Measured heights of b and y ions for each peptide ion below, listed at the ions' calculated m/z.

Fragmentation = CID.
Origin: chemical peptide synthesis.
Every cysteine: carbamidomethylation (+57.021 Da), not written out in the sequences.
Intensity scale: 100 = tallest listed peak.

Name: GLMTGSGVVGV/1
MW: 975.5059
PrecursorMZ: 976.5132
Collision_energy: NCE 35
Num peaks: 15
274.176 1 y3
302.153 1 b3
373.245 1 y4
403.201 1 b4
430.266 1 y5
460.222 1 b5
517.298 2 y6
547.254 2 b6
574.320 7 y7
604.276 3 b7
675.367 21 y8
703.344 45 b8
802.413 100 b9
806.408 11 y9
859.434 29 b10

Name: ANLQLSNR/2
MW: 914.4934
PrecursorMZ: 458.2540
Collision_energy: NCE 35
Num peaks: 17
175.119 7 y1
186.087 46 b2
245.143 1 y4(2+)
289.162 19 y2
299.171 38 b3
309.172 1 y5(2+)
365.714 37 y6(2+)
376.194 92 y3
422.735 10 y7(2+)
427.230 35 b4
489.278 100 y4
540.314 35 b5
617.337 81 y5
627.346 7 b6
730.421 58 y6
741.389 3 b7
844.464 1 y7

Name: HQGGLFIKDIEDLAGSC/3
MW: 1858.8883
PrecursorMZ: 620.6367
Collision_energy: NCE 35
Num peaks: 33
179.048 2 y1
190.587 1 b4(2+)
247.130 1 b5(2+)
266.081 3 y2
266.125 3 b2
323.102 9 y3
323.146 9 b3
377.206 1 b7(2+)
380.168 1 b4
394.139 5 y4
441.253 1 b8(2+)
493.252 1 b5
498.767 1 b9(2+)
507.223 3 y5
554.253 2 y10(2+)
555.309 5 b10(2+)
640.320 2 b6
677.344 5 b12(2+)
684.329 1 y12(2+)
733.886 26 b13(2+)
751.293 2 y7
753.404 7 b7
769.382 100 y14(2+)
769.404 100 b14(2+)
797.893 15 y15(2+)
797.915 15 b15(2+)
841.431 42 b16(2+)
864.377 2 y8
881.499 1 b8
979.404 1 y9
996.526 1 b9
1107.499 1 y10
1109.610 1 b10

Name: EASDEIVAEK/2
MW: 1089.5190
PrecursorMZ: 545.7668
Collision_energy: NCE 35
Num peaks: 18
201.087 3 b2
276.155 18 y2
280.176 1 y5(2+)
288.119 1 b3
347.193 100 y3
402.211 1 y7(2+)
403.146 1 b4
445.727 19 y8(2+)
446.261 84 y4
532.189 1 b5
559.345 48 y5
645.273 2 b6
688.388 19 y6
744.341 4 b7
803.415 9 y7
815.378 1 b8
890.447 15 y8
944.421 2 b9

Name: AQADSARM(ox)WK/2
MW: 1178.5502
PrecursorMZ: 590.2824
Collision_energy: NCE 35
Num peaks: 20
200.103 52 b2
271.140 21 b3
333.192 11 y2
354.187 1 y5(2+)
386.167 38 b4
397.703 18 y6(2+)
424.190 4 b8(2+)
455.216 16 y7(2+)
473.199 6 b5
480.228 13 y3
490.735 64 y8(2+)
554.764 43 y9(2+)
636.329 12 y4
700.337 24 b7
707.366 15 y5
794.398 100 y6
847.373 21 b8
909.425 30 y7
980.462 86 y8
1033.452 40 b9

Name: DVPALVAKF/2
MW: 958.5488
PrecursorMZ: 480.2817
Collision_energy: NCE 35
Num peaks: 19
166.086 12 y1
215.103 12 b2
289.189 1 y5(2+)
294.181 3 y2
312.155 1 b3
365.218 4 y3
373.234 100 y7(2+)
383.193 1 b4
397.742 16 b8(2+)
422.768 1 y8(2+)
464.287 3 y4
496.277 3 b5
577.371 2 y5
595.345 8 b6
648.408 2 y6
666.382 7 b7
745.461 37 y7
794.477 37 b8
844.529 1 y8

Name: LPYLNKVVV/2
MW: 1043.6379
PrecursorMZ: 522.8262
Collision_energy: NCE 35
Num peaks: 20
211.144 8 b2
217.155 19 y2
316.223 1 y3
336.226 1 y6(2+)
365.218 1 b6(2+)
374.207 11 b3
414.753 15 b7(2+)
417.758 9 y7(2+)
444.318 3 y4
464.287 90 b8(2+)
466.284 100 y8(2+)
487.292 7 b4
558.361 14 y5
601.334 6 b5
671.445 12 y6
729.429 11 b6
828.498 38 b7
834.508 26 y7
927.566 25 b8
931.561 5 y8

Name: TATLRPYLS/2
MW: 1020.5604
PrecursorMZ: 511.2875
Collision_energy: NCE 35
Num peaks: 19
173.092 7 b2
219.134 2 y2
272.166 1 b5(2+)
274.140 3 b3
318.179 1 y5(2+)
382.197 1 y3
387.224 2 b4
402.224 1 b7(2+)
425.245 8 y7(2+)
458.766 100 b8(2+)
479.250 23 y4
543.325 25 b5
635.351 10 y5
640.378 1 b6
748.435 8 y6
803.441 6 b7
849.483 29 y7
916.525 11 b8
920.520 1 y8

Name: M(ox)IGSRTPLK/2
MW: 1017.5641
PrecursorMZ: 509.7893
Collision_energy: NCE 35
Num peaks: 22
147.113 6 y1
260.197 6 y2
261.127 14 b2
281.144 1 b5(2+)
318.148 6 b3
331.668 2 b6(2+)
351.219 3 y6(2+)
357.250 19 y3
379.730 5 y7(2+)
380.195 14 b7(2+)
405.180 28 b4
436.272 17 y8(2+)
436.737 17 b8(2+)
458.297 11 y4
561.281 12 b5
614.398 44 y5
662.329 21 b6
701.430 15 y6
758.452 100 y7
759.382 41 b7
871.536 15 y8
872.466 66 b8

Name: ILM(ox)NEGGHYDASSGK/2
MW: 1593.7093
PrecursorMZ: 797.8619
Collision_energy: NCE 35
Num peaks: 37
227.175 1 b2
291.166 6 y3
364.167 1 y7(2+)
374.211 4 b3
378.198 11 y4
449.235 29 y5
461.207 1 y9(2+)
488.254 3 b4
489.717 1 y10(2+)
516.234 1 b9(2+)
554.239 3 y11(2+)
564.262 18 y6
609.266 1 b11(2+)
611.260 8 y12(2+)
617.296 11 b5
652.782 46 b12(2+)
674.318 2 b6
684.778 100 y13(2+)
696.298 2 b13(2+)
724.809 2 b14(2+)
727.326 26 y7
731.339 2 b7
741.320 39 y14(2+)
864.385 14 y8
868.398 15 b8
921.406 18 y9
978.428 77 y10
1031.462 12 b9
1107.470 13 y11
1146.488 28 b10
1217.526 12 b11
1221.513 32 y12
1304.558 13 b12
1368.548 7 y13
1391.590 3 b13
1448.611 2 b14
1481.633 1 y14

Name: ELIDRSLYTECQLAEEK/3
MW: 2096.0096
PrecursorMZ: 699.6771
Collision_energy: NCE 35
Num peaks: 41
203.103 1 y3(2+)
238.621 1 y4(2+)
243.134 5 b2
276.155 20 y2
295.163 1 y5(2+)
314.177 1 b5(2+)
356.218 3 b3
359.193 3 y6(2+)
405.198 56 y3
414.235 4 b7(2+)
439.208 19 y7(2+)
471.245 3 b4
476.235 65 y4
495.766 9 b8(2+)
546.290 13 b9(2+)
554.253 52 y9(2+)
589.319 42 y5
610.812 18 b10(2+)
627.346 11 b5
635.785 59 y10(2+)
690.827 100 b11(2+)
692.327 10 y11(2+)
714.378 4 b6
717.378 31 y6
735.843 4 y12(2+)
754.856 28 b12(2+)
811.398 38 b13(2+)
827.462 14 b7
846.917 55 b14(2+)
871.407 14 y14(2+)
877.408 62 y7
911.438 42 b15(2+)
927.949 57 y15(2+)
975.959 40 b16(2+)
984.491 3 y16(2+)
990.525 17 b8
1006.451 24 y8
1091.573 5 b9
1107.499 25 y9
1220.616 4 b10
1270.562 7 y10

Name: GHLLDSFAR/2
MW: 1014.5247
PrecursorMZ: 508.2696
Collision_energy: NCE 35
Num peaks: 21
175.119 4 y1
195.088 62 b2
211.132 2 b4(2+)
246.156 4 y2
298.145 1 y5(2+)
308.172 69 b3
312.161 2 b6(2+)
393.224 15 y3
411.229 3 y7(2+)
421.214 19 b8(2+)
421.256 19 b4
479.759 42 y8(2+)
480.257 64 y4
536.283 18 b5
595.283 42 y5
623.315 3 b6
708.367 100 y6
770.383 4 b7
821.452 100 y7
841.420 5 b8
958.510 1 y8